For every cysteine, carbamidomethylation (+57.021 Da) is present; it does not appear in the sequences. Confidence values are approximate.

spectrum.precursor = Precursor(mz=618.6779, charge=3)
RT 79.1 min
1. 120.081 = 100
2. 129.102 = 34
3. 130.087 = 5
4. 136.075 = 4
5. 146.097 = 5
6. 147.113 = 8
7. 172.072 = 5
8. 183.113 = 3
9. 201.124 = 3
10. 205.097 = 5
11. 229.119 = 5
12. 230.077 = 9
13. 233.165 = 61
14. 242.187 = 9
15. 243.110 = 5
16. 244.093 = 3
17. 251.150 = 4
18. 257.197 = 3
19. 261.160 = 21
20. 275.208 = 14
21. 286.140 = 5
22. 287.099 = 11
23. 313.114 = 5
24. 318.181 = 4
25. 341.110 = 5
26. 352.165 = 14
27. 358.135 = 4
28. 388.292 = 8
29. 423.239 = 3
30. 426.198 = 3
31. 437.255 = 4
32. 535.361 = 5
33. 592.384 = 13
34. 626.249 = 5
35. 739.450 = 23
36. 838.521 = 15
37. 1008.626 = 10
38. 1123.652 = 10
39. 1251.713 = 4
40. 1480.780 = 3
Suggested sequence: LFIDNGADGLVFGFLKK 99%
Modified residues: none; Monoisotopic mass: 1853.0087 Da; Intensity explained: 91%; Cleavages seen: 12 of 16; Source protein: PF03932 family protein CutC (cutC, Q73KH5); Protein's organism: Treponema denticola; Order not fixed by the main ion series: L1-F2, D4-N5, G6-A7, G9-L10
Assignments:
1. 120.081 = 100 "F immonium"
2. 129.102 = 34 "y1-H2O"
3. 130.087 = 5 "y1-NH3"
4. 136.075 = 4 "n/a"
5. 146.097 = 5 "n/a"
6. 147.113 = 8 "y1"
7. 172.072 = 5 "internal NG"
8. 183.113 = 3 "n/a"
9. 201.124 = 3 "internal ID-CO"
10. 205.097 = 5 "internal FG"
11. 229.119 = 5 "internal ID"
12. 230.077 = 9 "internal DN"
13. 233.165 = 61 "a2"
14. 242.187 = 9 "internal LK"
15. 243.110 = 5 "internal NGA"
16. 244.093 = 3 "internal GAD"
17. 251.150 = 4 "n/a"
18. 257.197 = 3 "y2-H2O"
19. 261.160 = 21 "b2"
20. 275.208 = 14 "y2"
21. 286.140 = 5 "internal DGL"
22. 287.099 = 11 "internal DNG"
23. 313.114 = 5 "n/a"
24. 318.181 = 4 "internal GFL"
25. 341.110 = 5 "n/a"
26. 352.165 = 14 "internal FGF"
27. 358.135 = 4 "internal DNGA"
28. 388.292 = 8 "y3"
29. 423.239 = 3 "n/a"
30. 426.198 = 3 "n/a"
31. 437.255 = 4 "n/a"
32. 535.361 = 5 "y4"
33. 592.384 = 13 "y5"
34. 626.249 = 5 "n/a"
35. 739.450 = 23 "y6"
36. 838.521 = 15 "y7"
37. 1008.626 = 10 "y9"
38. 1123.652 = 10 "y10"
39. 1251.713 = 4 "y12"
40. 1480.780 = 3 "y14"

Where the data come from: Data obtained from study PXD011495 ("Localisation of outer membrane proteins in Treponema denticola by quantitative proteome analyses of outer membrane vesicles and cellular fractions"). The sample is from Treponema denticola ATCC 35405. Enzymatic digestion was performed using trypsin. The instrument in this experiment was Q Exactive; ions were fragmented by HCD.